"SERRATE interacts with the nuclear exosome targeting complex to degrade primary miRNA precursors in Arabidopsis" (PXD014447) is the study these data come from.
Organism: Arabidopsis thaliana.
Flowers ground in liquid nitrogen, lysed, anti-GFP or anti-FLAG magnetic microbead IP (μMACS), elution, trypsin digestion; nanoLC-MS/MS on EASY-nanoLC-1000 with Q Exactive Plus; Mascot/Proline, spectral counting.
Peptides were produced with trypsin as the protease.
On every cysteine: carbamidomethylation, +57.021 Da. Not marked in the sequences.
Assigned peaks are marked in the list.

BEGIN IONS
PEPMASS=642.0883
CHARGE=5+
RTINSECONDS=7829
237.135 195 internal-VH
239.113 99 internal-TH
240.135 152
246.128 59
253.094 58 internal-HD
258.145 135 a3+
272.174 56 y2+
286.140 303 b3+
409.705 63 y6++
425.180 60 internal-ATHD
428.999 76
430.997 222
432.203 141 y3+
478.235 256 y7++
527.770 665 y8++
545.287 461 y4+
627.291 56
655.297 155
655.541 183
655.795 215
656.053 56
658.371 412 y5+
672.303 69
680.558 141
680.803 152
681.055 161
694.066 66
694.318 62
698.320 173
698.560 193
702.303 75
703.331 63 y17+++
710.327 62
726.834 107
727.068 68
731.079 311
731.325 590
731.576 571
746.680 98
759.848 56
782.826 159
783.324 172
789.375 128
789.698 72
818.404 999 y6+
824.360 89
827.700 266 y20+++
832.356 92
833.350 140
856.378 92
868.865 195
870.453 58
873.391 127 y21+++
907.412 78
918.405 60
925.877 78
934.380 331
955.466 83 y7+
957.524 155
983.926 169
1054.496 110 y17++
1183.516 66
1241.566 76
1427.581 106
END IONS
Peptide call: DGLMATHDEETENFFRGSDVHCILCPR
Est. probability: 90%
Close rivals: n/a
Error: +1.1 ppm; Intensity explained: 41%; Backbone bonds with an ion: 11 of 26; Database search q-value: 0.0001; From protein: Phospholipase D alpha 1 (PLDALPHA1, Q38882); Position in protein: 285-311; Order not shown by the fragments: D1-L3, M4-T6, D8-E10, T11-D19, P26-R27